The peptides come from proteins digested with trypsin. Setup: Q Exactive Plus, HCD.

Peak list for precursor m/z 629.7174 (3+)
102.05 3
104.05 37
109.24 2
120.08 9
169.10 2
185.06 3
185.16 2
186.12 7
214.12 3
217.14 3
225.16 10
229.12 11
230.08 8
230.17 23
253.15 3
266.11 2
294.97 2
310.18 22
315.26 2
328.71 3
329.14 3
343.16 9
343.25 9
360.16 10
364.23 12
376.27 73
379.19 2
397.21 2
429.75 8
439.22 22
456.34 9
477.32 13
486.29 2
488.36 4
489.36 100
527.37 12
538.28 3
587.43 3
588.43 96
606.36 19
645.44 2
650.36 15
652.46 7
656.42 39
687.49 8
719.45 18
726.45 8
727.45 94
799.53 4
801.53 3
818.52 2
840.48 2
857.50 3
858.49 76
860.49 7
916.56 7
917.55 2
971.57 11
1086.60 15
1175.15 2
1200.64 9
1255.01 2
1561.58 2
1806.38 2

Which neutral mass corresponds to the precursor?
1886.130 Da = 3 × (m/z − 1.00728).

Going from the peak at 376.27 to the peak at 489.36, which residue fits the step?
Between the peaks lies a gap of 113.09, matching leucine or isoleucine (L/I), for which the residue mass is 113.08.

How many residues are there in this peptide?
The peptide has 13 residues.

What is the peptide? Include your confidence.
(+229.16)-LLAEAMLDNVVLK(+229.16) (very strong)

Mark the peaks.
  102.05 immonium E
  104.05 immonium M
  186.12 int. NV-CO
  214.12 int. NV
  229.12 int. LD
  230.08 int. DN
  230.17 tag ion
  315.26 a1+
  329.14 int. DNV
  343.16 int. LDN
  343.25 b1+
  360.16 int. MLD
  376.27 y1+
  456.34 b2+
  489.36 y2+
  527.37 b3+
  588.43 y3+
  656.42 b4+
  687.49 y4+
  727.45 b5+
  801.53 y5+
  840.48 b6-H2O+
  858.49 b6+
  916.56 y6+
  971.57 b7+
  1086.60 b8+
  1200.64 b9+

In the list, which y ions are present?
y1, y2, y3, y4, y5 and y6.

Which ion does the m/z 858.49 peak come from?
The m/z 858.49 peak is b6+, meaning the first 6 residues (LLAEAM), charge 1+.